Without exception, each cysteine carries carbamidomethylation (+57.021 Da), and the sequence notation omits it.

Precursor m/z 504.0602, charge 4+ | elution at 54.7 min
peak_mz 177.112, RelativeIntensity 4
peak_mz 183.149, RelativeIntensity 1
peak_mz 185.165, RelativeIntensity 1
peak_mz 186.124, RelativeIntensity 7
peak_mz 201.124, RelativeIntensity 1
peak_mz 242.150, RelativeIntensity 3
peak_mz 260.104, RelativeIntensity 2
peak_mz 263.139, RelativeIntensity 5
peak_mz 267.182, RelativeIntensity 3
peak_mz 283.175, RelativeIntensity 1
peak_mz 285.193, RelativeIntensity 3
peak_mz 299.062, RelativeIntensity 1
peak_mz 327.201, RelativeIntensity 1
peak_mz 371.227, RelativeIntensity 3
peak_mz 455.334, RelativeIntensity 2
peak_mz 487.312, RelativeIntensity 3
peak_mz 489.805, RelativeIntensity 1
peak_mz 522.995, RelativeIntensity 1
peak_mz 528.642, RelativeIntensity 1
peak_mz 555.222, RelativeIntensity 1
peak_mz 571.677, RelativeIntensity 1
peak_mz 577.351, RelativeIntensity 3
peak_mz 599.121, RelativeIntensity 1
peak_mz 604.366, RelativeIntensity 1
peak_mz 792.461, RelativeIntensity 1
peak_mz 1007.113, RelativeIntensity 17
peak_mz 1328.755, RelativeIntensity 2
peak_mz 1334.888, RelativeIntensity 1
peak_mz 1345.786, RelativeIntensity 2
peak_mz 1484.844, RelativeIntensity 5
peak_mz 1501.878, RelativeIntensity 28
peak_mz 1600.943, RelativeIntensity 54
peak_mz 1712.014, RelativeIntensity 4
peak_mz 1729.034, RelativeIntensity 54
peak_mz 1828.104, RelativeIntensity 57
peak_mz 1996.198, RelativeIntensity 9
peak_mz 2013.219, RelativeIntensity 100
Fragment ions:
mz,ion
1345.786,y12
1501.878,y14
1600.943,y15
1729.034,y16
1828.104,y17
489.805,y18⁴⁺
186.124,b2
285.193,b3
1328.755,y12-NH3
1484.844,y14-NH3
792.461,y15-NH3²⁺
1712.014,y16-NH3
267.182,b3-H2O
1007.113,precursor²⁺
2013.219,precursor
201.124,VT internal
455.334,KVKV internal
Sequences that fit:
1. GKVKVGVNGFGRIGRLVTR - 0.90
Formula: C89H157N31O22 | Monoisotopic mass: 2012.2119 Da | Backbone bonds with an ion: 6 of 18 | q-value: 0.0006 | Protein match: Glyceraldehyde-3-phosphate dehydrogenase (GAPDH, P04406) | Measured neutral mass: 2012.212 Da

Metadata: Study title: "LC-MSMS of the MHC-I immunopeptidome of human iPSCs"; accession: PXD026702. Sample from Homo sapiens. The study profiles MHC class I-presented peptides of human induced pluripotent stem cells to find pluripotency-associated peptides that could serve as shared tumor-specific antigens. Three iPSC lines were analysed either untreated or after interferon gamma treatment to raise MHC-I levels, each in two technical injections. Sample conditions: strain: Fibro-iPSC; material: cells; treatment: untreated; extract: MHC class I immunoprecipitation (W6/32). Undigested sample; no protease applied. What were the spectra measured on? Q Exactive HF.